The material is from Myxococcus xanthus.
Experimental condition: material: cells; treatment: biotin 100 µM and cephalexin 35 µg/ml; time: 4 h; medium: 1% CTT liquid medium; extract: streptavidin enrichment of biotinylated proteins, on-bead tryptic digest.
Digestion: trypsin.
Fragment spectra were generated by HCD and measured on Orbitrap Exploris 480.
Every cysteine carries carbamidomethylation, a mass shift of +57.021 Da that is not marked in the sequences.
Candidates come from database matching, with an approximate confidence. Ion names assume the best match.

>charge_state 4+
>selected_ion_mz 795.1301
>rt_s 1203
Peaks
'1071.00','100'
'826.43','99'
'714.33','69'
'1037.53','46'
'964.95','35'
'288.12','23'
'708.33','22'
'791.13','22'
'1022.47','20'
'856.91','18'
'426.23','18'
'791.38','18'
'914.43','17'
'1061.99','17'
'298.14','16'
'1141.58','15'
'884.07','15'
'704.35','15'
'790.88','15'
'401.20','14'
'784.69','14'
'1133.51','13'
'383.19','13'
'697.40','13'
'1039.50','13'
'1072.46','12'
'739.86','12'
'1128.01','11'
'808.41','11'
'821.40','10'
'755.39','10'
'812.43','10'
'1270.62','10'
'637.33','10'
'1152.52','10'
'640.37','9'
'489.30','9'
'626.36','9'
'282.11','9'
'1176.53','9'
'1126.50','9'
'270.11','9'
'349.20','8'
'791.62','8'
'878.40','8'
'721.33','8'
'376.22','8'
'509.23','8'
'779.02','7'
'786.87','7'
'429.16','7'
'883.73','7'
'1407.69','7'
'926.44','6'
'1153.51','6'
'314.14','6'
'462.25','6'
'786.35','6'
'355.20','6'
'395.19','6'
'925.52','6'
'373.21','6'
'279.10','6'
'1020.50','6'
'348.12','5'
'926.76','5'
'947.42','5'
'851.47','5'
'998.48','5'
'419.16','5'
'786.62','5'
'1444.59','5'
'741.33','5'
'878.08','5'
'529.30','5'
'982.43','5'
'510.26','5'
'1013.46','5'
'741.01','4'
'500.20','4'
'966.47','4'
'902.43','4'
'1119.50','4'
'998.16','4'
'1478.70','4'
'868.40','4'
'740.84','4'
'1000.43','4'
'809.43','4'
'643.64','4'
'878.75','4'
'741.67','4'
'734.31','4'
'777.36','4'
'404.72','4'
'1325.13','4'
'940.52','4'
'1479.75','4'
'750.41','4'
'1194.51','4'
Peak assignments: 376.22 y3+ +QTK; 489.30 y4+ +L; 697.40 y6+ +AH; 349.20 y6++; 812.43 y7+ +D; 925.52 y8+ +L; 1141.58 y10+ +SE; 1270.62 y11+ +E; 1407.69 y12+ +H; 704.35 y12++; 739.86 y13++ +A; 821.40 y14++ +Y; 856.91 y15++ +A; 914.43 y16++ +D; 964.95 y17++ +T; 643.64 y17+++; 1022.47 y18++ +D; 1071.00 y19++ +P; 714.33 y19+++; 1128.01 y20++ +N; 1176.53 y21++ +P; 784.69 y21+++; 883.73 y24+++ +PEA; 926.44 y25+++ +K; 288.12 b3+ +ADT; 401.20 b4+ +L; 529.30 b5+ +K; 626.36 b6+ +P; 755.39 b7+ +E; 826.43 b8+ +A; 462.25 b9++ +P; 1037.53 b10+ +N; 1013.46 y18-H2O++; 1061.99 y19-H2O++; 1119.50 y20-NH3++; 270.11 b3-H2O+; 383.19 b4-H2O+; 808.41 b8-H2O+; 404.72 b8-H2O++; 1020.50 b10-NH3+; 510.26 b10-H2O++; 373.21 a4+; 790.88 precursor-NH3++++; 298.14 int PEA; 314.14 int PDT; 355.20 int KPE; 395.19 int PEAP; 426.23 int KPEA; 429.16 int PDTD; 500.20 int PDTDA; 509.23 int PEAPN; 791.13 precursor-NH3++++ isotope; 791.38 precursor-NH3++++ 2nd isotope; 884.07 y24+++ isotope
Best match: ADTLKPEAPNPDTDAYAHESELDAHLQTK
Match probability: 99%
Mods: none
Elemental formula: C136H209N37O51
Calculated monoisotopic mass: 3176.4898 Da
Precursor error: +0.5 ppm
Explained intensity: 75%
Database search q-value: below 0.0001
Protein match: NADH-quinone oxidoreductase subunit D (nuoD, Q1D8S7)
Protein's organism: Myxococcus xanthus